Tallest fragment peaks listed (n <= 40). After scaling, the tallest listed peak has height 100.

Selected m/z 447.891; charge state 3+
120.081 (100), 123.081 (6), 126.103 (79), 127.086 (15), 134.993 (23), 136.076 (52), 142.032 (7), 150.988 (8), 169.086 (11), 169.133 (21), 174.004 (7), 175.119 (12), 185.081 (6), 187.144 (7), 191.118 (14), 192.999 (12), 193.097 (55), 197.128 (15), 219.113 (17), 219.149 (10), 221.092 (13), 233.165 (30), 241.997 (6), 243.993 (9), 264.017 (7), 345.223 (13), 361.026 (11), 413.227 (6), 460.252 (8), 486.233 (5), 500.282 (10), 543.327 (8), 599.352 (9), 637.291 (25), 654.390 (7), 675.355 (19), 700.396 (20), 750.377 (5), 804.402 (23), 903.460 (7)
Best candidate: GYAFVEYVHTR (confidence 0.99)
Monoisotopic mass: 1340.6513 Da | Backbone bonds with an ion: 6 of 10 | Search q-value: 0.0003 | Protein match: RRM domain-containing protein (LOC100822879, I1I596)
Peak annotations: y1 (175.119); y3 (413.227); y5 (675.355); y6 (804.402); y7 (903.460); b2 (221.092); a2 (193.097); imm(F) (120.081); imm(Y) (136.076)

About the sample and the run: organism=Brachypodium distachyon. Experimental condition: material: leaf; health: healthy; extract: co-immunoprecipitation eluate, in-gel trypsin digest. Proteolysis was carried out with trypsin. What were the spectra measured on? Q Exactive HF. Peaks come from MaxQuant's processed lists, in which most multiply charged fragments are given as 1+.